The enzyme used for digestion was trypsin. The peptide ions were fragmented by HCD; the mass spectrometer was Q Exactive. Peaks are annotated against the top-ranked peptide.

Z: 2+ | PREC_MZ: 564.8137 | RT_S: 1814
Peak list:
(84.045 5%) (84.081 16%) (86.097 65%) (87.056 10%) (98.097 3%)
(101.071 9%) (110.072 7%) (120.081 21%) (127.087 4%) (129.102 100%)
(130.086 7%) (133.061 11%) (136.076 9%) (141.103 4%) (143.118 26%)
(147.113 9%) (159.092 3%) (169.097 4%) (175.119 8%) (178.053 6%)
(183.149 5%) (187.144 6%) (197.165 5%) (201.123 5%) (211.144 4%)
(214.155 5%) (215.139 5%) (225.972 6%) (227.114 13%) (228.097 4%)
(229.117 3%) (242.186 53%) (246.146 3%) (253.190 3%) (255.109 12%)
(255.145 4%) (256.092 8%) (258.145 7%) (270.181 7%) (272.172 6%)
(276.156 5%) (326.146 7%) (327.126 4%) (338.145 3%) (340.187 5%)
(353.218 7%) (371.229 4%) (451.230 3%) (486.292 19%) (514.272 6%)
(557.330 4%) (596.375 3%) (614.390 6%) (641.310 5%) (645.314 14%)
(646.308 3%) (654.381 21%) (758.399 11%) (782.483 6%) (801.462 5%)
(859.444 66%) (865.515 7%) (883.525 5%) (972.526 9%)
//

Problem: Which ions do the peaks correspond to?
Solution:
imm. Q-NH3: 84.045
imm. L/I: 86.097
imm. N: 87.056
imm. Q: 101.071
a1+: 129.102
y1+: 175.119
IT-CO internal: 187.144
IT internal: 215.139
a2+: 242.186
y2-NH3+: 255.145
b2+: 270.181
y2+: 272.172
b3-H2O+: 353.218
b3+: 371.229
y4+: 514.272
y5+: 645.314
y6+: 758.399
y7+: 859.444
y8+: 972.526

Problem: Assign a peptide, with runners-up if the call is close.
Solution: [Carbamidomethyl]-VITIMQNPR - strong

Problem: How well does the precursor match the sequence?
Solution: The theoretical value, m/z 564.8133, yields a relative error of +0.6 ppm.

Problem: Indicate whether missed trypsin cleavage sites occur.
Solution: There are none.

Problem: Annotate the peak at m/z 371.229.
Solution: The peak at m/z 371.229 belongs to b3+, i.e. the first 3 residues (VIT), charge 1+.

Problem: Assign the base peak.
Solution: m/z: 129.102 | Ion: a1+ | Description: the first residue (V), charge 1+, minus CO